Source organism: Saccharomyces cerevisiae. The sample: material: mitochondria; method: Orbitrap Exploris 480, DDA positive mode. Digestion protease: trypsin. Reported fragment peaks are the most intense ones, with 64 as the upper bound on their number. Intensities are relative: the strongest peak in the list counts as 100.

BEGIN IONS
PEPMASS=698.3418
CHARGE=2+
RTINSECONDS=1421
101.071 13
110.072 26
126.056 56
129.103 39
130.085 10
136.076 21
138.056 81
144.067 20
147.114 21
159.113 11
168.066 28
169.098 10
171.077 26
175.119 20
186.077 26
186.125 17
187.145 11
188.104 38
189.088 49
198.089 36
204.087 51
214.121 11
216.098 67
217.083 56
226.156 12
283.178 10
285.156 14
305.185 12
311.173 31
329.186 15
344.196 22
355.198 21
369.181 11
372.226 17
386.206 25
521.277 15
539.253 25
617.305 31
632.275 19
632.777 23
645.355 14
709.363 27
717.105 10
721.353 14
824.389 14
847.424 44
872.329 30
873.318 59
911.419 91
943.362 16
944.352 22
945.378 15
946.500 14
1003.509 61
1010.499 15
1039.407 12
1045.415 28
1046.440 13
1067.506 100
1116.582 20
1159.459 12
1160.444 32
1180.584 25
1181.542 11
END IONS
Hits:
#1 NTIGVSDGISM(ox)GTK | very strong, 99%
PTMs: oxidation on M11
Molecular formula: C56H98N16O23S
Calculated monoisotopic mass: 1394.6711 Da
Precursor error: -1.5 ppm
Share of listed intensity explained: 41%
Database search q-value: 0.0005
Source protein: Dihydroxy-acid dehydratase, mitochondrial (ILV3, P39522)
Residues: 96-109
Organism: Saccharomyces cerevisiae
Ion assignments: {"129.10": "y(1)-H2O", "130.09": "y(1)-NH3", "147.11": "y(1)", "188.10": "a(2)", "198.09": "b(2)-H2O", "216.10": "b(2)", "305.19": "y(3)", "311.17": "b(3)-H2O", "329.19": "b(3)", "369.18": "b(4)-NH3", "386.21": "b(4)", "539.25": "y(5)", "709.36": "y(7)", "824.39": "y(8)", "847.42": "y(9)-CH4SO", "911.42": "y(9)", "1003.51": "y(11)-CH4SO", "1010.50": "y(10)", "1067.51": "y(11)", "1180.58": "y(12)"}